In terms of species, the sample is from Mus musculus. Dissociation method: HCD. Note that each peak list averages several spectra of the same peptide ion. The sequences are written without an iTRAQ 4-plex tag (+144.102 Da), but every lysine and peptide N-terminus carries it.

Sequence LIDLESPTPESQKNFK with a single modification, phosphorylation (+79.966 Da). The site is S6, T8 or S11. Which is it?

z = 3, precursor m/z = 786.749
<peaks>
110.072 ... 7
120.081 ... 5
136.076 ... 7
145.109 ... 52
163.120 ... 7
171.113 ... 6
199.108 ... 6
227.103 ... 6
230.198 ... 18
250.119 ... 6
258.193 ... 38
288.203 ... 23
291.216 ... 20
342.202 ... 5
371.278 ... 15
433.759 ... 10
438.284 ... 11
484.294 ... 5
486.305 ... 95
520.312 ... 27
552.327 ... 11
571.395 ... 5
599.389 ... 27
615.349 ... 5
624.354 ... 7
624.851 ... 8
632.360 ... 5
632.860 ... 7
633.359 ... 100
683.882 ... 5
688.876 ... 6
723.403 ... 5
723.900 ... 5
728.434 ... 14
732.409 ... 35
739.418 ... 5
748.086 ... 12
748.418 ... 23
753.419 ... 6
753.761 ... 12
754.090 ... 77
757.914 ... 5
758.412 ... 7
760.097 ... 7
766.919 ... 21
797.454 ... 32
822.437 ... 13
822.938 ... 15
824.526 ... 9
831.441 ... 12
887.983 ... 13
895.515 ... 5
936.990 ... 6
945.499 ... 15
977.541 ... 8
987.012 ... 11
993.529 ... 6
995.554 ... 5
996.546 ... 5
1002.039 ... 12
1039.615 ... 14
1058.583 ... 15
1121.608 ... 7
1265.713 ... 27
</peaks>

S6 carries the modification: LIDLES(ph)PTPESQKNFK. Fits S6, not T8: y9^2+ at 683.882 and y10^2+ at 732.409. Agreement with y6^2+ at 520.312, y8^2+ at 633.359 and y10^2+ at 732.409 is found for S6 but not for S11.

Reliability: 0.95
Ions assigned: 633.359 (y8^2+); 486.305 (b3); 754.090 (precursor-H3PO4^3+); 145.109 (intact tag); 258.193 (b1); 732.409 (y10^2+); 797.454 (b6-H3PO4); 520.312 (y6^2+); 1265.713 (y8); 599.389 (b4); 766.919 (y11-H3PO4^2+); 291.216 (y1); 230.198 (a1); 371.278 (b2); 945.499 (y14-H3PO4^2+); 728.434 (b5); 1039.615 (y6); 887.983 (y13-H3PO4^2+); 1002.039 (y15-H3PO4^2+); 831.441 (y12-H3PO4^2+); 438.284 (y2); 552.327 (y3); 824.526 (y4); 624.851 (y8-NH3^2+); 624.354 (y8-H2O^2+); 199.108 (internal PT); 227.103 (internal PE); 171.113 (internal PT-CO); 723.900 (y10-NH3^2+); 996.546 (b8-H3PO4 M+1); 683.882 (y9^2+); 571.395 (a4); 723.403 (y10-H2O^2+); 995.554 (b8-H3PO4); 342.202 (internal IDL); 120.081 (Imm-F)